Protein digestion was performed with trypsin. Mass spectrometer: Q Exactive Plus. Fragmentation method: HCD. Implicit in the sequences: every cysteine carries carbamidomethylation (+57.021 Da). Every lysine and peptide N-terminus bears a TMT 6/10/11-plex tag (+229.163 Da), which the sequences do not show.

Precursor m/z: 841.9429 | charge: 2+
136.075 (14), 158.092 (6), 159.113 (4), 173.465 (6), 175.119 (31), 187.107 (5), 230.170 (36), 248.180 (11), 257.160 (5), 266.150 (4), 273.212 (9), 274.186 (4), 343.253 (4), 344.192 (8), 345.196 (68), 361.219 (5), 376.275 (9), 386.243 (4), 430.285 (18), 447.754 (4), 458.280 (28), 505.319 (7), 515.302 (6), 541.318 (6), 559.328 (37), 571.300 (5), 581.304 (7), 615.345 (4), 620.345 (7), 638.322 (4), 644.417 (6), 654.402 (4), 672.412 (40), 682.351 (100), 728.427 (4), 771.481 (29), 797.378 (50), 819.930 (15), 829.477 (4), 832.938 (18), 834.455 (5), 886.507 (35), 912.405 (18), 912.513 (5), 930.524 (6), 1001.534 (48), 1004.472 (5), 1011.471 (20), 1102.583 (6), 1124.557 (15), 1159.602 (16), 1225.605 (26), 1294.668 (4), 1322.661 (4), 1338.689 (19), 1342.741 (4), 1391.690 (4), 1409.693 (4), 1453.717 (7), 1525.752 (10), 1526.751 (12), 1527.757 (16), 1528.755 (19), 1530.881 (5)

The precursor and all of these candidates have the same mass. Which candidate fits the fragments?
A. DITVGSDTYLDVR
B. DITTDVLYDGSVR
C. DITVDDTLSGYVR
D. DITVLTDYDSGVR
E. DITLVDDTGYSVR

Option E.

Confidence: 99%
Fragment ions:
- 136.075: Y immonium
- 158.092: y1-NH3+
- 159.113: internal-SV-CO
- 175.119: y1+
- 187.107: internal-SV
- 230.170: whole tag
- 257.160: y2-NH3+
- 274.186: y2+
- 344.192: y3-NH3+
- 345.196: b1+
- 361.219: y3+
- 430.285: a2+
- 458.280: b2+
- 541.318: b3-H2O+
- 559.328: b3+
- 581.304: y5+
- 644.417: a4+
- 654.402: b4-H2O+
- 672.412: b4+
- 682.351: y6+
- 771.481: b5+
- 797.378: y7+
- 832.938: precursor-H2O++
- 886.507: b6+
- 912.405: y8+
- 1001.534: b7+
- 1011.471: y9+
- 1102.583: b8+
- 1124.557: y10+
- 1159.602: b9+
- 1225.605: y11+
- 1294.668: a10+
- 1322.661: b10+
- 1338.689: y12+
- 1391.690: b11-H2O+
- 1409.693: b11+